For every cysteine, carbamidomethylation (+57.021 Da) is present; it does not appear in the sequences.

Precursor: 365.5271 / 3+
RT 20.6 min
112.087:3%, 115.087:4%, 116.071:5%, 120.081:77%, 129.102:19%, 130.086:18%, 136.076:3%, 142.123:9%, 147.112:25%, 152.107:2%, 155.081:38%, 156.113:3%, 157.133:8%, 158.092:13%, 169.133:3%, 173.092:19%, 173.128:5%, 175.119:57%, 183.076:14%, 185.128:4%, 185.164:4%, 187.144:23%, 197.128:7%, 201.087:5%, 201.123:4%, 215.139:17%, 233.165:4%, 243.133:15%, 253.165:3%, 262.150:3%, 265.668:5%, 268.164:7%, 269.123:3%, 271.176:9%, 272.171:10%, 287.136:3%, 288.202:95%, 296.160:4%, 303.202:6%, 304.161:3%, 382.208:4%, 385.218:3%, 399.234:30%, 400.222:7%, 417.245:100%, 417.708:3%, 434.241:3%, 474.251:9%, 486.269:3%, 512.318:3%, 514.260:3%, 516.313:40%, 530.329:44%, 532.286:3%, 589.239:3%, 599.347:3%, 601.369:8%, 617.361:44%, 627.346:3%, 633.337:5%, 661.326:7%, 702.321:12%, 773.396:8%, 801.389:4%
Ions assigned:
m/z 147.112: y1
m/z 303.202: y3
m/z 434.241: y4
m/z 417.708: y7++
m/z 474.251: y8++
m/z 532.286: b4
m/z 661.326: b5
m/z 129.102: y1-H2O
m/z 130.086: y1-NH3
m/z 233.165: a2
m/z 633.337: a5
m/z 112.087: imm R-NH3
m/z 120.081: imm F
What it could be:
1) FLRDEMGVK: very high, 99%
Mods: none | Calculated monoisotopic mass: 1093.5590 Da | Mass error: +0.4 ppm | Matched intensity: 20% | Backbone bonds with an ion: 6 of 8 | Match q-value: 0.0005 | Order not shown by the fragments: R3-D4, G7-V8

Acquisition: The proteins had been digested by trypsin. Peptides were fragmented with HCD and the spectra were recorded on Q Exactive.